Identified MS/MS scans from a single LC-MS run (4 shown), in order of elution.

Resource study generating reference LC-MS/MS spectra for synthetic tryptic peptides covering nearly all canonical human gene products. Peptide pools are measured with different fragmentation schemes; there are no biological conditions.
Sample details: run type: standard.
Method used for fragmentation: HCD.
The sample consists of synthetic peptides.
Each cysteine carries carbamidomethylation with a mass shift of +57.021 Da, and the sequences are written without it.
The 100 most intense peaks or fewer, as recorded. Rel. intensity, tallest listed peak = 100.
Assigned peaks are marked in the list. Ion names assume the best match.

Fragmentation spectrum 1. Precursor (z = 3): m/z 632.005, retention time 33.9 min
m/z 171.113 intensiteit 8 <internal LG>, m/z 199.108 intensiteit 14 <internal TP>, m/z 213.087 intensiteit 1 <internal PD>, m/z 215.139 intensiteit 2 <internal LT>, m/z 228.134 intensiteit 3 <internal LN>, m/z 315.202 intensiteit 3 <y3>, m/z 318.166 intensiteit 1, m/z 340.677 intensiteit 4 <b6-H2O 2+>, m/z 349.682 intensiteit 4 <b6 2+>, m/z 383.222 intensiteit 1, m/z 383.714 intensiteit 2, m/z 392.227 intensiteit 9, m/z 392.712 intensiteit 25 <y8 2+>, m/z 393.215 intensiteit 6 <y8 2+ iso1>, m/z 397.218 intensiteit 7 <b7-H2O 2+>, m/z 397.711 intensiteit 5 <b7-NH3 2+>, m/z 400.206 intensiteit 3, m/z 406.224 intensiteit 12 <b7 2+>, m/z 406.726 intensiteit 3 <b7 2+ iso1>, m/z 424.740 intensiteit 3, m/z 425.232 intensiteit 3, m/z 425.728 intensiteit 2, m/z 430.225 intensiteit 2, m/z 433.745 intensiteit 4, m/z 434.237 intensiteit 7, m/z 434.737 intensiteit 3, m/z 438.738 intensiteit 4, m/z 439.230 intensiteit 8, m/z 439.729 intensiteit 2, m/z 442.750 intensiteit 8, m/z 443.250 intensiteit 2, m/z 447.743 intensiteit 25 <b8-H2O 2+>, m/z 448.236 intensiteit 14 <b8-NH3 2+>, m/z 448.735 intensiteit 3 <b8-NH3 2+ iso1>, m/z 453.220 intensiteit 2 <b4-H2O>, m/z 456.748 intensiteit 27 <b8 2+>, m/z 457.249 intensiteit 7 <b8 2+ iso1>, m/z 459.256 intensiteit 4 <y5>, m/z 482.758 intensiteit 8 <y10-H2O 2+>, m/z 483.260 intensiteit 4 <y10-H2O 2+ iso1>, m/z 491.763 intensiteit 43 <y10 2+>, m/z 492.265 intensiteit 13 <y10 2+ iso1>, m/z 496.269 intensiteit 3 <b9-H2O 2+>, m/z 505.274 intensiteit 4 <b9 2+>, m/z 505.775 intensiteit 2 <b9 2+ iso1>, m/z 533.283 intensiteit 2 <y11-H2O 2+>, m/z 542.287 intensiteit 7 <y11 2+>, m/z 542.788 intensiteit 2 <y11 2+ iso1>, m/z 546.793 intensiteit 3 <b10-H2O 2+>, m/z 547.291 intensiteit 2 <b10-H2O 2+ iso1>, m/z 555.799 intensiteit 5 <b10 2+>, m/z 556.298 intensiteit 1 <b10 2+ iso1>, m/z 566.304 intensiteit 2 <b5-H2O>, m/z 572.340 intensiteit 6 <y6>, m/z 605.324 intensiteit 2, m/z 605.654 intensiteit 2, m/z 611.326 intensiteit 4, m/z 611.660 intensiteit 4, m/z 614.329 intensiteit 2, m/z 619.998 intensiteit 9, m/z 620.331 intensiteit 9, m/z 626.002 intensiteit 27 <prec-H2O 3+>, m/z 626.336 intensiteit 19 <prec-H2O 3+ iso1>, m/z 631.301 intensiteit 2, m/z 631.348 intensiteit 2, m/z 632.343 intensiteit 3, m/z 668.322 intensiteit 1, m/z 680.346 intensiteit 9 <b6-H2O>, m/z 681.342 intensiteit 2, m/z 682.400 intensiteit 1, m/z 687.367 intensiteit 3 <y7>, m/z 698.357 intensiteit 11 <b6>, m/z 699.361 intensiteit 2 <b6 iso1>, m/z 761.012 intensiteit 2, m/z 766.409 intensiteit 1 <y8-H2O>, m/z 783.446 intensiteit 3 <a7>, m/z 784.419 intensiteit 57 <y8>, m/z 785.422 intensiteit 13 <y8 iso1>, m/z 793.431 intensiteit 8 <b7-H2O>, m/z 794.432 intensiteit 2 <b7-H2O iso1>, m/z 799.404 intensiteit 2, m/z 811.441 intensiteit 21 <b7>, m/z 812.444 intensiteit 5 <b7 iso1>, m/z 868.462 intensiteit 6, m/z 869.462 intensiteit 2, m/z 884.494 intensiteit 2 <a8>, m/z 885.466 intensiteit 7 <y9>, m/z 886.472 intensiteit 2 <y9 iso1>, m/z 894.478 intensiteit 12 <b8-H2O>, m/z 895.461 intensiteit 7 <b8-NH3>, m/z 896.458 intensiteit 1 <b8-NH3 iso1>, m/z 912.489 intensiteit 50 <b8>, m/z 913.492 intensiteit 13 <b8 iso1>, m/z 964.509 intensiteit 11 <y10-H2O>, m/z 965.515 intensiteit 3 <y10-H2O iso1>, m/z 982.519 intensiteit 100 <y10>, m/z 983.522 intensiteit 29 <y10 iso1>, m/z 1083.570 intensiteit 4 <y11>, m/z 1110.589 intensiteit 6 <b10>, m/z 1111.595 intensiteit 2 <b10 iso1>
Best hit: EGQRLNLTPTPDLGSPAK
Confidence in the match: 99%

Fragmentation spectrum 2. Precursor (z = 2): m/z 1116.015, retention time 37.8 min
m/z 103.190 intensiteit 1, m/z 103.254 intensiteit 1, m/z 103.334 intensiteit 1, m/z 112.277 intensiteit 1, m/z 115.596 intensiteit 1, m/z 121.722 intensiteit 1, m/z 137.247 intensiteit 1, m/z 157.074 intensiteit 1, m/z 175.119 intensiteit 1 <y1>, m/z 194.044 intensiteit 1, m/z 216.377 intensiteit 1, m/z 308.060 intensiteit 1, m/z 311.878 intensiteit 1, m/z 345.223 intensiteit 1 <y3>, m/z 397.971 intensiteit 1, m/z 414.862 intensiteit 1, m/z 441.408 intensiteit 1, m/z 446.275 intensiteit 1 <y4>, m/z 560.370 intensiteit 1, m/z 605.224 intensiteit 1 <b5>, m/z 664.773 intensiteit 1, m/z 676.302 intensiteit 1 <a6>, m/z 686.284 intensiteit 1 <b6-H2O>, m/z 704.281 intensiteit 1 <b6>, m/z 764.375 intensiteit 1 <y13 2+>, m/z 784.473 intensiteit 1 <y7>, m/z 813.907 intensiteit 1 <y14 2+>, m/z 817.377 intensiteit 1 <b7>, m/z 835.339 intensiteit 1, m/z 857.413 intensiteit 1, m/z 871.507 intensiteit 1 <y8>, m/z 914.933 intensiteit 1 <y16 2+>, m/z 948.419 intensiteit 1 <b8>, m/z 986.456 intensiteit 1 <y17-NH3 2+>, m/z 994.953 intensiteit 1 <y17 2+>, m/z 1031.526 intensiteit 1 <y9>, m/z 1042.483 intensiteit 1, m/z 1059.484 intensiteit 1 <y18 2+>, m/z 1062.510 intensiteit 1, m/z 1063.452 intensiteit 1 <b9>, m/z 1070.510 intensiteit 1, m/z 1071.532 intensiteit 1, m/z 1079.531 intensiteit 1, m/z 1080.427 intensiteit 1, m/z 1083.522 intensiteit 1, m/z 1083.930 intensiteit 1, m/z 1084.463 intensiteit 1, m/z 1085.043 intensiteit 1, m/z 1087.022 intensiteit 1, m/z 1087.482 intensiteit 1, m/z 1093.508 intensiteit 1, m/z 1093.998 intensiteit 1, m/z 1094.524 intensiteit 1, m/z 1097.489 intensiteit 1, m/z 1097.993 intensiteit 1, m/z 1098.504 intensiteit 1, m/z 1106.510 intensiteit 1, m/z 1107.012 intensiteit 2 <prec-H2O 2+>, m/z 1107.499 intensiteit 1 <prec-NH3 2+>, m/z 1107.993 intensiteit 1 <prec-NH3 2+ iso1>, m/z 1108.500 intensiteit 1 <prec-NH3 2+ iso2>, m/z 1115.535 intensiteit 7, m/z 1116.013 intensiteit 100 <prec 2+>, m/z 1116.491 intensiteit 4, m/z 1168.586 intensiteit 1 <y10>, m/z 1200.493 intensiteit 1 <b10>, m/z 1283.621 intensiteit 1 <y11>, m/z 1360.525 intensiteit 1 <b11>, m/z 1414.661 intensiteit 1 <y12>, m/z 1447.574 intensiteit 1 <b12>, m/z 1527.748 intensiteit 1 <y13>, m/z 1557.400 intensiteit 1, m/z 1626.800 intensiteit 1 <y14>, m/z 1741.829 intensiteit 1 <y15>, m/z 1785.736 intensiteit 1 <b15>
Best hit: LECSDVIMDHCSPQLTGLR
Confidence in the match: 99%

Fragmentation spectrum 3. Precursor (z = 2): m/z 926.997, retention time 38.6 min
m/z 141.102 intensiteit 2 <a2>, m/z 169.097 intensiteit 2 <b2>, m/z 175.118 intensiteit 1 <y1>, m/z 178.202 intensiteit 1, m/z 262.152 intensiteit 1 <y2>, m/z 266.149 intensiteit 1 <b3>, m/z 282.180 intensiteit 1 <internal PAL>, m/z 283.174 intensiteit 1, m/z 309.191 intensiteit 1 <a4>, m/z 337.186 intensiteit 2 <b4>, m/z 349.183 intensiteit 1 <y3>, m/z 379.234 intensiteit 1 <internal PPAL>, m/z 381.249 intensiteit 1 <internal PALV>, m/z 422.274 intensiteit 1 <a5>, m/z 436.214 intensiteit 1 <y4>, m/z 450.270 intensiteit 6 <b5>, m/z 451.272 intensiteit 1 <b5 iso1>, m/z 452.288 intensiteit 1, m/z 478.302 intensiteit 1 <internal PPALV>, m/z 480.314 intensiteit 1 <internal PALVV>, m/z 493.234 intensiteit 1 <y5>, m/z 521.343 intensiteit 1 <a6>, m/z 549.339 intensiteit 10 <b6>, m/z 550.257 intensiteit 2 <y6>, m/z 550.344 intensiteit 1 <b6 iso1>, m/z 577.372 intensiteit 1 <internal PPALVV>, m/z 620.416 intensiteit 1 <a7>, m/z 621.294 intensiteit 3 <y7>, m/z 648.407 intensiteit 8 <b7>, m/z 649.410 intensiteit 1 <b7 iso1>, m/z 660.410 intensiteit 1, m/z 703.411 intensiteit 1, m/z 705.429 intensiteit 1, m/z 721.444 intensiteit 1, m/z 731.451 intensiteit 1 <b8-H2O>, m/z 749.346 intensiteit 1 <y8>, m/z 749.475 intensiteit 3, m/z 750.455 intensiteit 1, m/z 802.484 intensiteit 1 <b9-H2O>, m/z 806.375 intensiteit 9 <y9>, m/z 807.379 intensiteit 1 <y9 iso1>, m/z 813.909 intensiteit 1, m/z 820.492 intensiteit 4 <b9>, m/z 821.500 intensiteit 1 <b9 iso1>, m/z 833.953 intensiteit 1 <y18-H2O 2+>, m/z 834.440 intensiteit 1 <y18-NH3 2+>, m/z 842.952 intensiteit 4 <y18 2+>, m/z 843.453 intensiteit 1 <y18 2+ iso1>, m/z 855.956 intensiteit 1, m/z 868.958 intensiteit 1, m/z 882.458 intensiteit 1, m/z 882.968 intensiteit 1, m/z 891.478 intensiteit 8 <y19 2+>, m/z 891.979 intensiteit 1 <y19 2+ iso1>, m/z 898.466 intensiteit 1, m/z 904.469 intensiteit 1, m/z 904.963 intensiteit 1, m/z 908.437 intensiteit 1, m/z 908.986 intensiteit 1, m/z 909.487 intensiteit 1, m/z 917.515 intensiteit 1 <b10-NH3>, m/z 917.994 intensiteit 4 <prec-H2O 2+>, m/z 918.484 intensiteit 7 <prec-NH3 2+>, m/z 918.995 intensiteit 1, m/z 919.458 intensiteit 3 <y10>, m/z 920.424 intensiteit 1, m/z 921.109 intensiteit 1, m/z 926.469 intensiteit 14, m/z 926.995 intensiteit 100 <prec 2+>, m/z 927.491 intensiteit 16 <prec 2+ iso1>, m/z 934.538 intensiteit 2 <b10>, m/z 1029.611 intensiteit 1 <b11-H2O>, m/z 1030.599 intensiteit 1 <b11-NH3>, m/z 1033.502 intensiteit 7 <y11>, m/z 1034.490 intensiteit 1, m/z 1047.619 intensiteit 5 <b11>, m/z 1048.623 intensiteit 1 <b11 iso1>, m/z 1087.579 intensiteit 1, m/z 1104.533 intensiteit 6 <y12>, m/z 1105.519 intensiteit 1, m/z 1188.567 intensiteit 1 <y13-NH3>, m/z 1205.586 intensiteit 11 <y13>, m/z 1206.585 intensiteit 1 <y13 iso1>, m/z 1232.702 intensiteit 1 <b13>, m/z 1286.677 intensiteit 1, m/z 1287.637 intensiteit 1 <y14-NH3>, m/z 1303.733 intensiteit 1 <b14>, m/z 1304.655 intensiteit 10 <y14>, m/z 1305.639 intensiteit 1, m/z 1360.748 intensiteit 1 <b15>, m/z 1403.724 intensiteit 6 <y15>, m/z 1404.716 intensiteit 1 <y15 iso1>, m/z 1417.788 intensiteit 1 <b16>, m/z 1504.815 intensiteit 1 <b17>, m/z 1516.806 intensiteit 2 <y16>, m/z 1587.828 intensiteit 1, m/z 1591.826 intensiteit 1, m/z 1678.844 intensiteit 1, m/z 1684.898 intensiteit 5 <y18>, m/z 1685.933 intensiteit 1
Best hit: APPALVVTANIGQAGGSSSR
Confidence in the match: 99%

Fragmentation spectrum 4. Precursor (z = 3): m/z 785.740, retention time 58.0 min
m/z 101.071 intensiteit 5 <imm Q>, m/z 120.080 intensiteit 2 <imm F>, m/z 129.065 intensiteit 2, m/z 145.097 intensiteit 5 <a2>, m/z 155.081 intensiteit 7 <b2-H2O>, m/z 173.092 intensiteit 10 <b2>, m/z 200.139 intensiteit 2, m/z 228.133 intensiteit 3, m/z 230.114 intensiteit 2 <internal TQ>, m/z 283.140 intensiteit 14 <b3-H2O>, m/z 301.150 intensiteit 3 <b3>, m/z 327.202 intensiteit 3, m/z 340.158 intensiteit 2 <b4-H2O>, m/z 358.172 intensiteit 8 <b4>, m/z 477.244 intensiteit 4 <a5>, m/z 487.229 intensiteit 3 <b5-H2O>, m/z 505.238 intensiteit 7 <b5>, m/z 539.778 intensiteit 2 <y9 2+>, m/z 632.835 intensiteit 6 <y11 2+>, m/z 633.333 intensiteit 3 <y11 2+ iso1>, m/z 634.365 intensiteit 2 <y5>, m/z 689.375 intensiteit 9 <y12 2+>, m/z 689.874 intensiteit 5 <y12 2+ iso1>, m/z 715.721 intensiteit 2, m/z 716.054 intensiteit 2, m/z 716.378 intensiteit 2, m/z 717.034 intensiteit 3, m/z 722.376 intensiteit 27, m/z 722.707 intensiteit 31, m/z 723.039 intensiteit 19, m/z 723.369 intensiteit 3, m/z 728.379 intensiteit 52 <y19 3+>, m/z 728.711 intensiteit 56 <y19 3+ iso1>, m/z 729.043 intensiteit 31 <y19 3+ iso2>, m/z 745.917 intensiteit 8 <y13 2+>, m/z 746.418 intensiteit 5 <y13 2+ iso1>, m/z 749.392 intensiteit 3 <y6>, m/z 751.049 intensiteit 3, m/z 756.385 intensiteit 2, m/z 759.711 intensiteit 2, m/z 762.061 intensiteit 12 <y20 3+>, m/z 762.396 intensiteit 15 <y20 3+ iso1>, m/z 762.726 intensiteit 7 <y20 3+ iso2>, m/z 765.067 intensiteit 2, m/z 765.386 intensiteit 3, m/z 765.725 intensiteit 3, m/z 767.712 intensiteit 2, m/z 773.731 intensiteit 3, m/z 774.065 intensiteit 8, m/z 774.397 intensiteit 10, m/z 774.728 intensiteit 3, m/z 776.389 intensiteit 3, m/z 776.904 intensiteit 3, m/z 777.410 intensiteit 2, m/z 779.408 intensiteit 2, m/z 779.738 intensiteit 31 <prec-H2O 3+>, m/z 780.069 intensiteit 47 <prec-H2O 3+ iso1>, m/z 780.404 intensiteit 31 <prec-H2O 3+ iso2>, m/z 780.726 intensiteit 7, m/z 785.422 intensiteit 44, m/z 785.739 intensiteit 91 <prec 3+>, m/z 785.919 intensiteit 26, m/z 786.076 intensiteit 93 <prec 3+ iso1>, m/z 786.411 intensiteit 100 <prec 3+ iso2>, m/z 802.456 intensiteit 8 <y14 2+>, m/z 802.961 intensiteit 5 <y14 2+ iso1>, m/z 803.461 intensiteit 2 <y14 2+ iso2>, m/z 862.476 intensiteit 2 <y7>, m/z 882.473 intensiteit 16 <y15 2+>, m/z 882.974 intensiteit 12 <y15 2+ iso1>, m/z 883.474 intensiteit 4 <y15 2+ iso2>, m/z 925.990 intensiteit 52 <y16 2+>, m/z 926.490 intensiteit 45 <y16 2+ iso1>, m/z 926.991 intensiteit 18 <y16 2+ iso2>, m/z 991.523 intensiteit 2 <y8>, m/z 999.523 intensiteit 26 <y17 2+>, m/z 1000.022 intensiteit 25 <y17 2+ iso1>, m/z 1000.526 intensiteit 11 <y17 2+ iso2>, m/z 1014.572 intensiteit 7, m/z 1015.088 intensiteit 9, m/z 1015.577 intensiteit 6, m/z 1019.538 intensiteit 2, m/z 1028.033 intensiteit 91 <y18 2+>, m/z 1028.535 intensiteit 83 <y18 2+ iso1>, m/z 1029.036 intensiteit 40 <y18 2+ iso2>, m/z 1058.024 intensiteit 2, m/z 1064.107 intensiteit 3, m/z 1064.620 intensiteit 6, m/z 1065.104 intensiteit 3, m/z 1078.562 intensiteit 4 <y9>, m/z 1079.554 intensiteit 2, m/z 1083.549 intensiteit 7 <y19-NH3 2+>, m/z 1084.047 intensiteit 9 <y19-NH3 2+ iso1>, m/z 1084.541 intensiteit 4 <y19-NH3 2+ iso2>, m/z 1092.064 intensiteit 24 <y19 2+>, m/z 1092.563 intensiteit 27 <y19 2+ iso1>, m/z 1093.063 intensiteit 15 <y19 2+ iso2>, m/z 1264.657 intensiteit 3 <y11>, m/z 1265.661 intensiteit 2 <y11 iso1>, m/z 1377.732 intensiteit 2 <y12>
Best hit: ATQGFSCLLLSVSEIDLSMKR
Confidence in the match: 99%